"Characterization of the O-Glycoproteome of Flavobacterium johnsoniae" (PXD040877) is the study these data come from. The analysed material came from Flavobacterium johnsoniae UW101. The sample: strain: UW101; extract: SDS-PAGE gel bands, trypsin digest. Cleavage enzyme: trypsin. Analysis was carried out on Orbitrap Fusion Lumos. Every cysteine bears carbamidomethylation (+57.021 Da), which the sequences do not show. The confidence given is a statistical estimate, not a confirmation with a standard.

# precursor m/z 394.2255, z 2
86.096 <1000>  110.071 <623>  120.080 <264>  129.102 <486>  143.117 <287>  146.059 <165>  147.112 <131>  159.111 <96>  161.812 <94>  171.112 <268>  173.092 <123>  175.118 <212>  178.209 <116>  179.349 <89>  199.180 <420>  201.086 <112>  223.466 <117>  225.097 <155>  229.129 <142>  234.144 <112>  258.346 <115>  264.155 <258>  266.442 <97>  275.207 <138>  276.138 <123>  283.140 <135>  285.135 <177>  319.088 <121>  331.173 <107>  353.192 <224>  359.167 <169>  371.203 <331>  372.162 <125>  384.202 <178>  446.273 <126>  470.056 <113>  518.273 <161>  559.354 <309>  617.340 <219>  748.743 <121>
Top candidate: VAVFHSK
Confidence: secure
Also possible: none close
Chemical formula: C37H58N10O9
Taxon: Flavobacterium johnsoniae
Order not fixed by the main ion series: V1-A2
Fragment ions: 110.071 Imm-H, 120.080 Imm-F, 129.102 y1-H2O, 143.117 a2, 147.112 y1, 171.112 b2, 234.144 y2, 353.192 y3-H2O, 371.203 y3, 384.202 int(VFH), 518.273 y4, 617.340 y5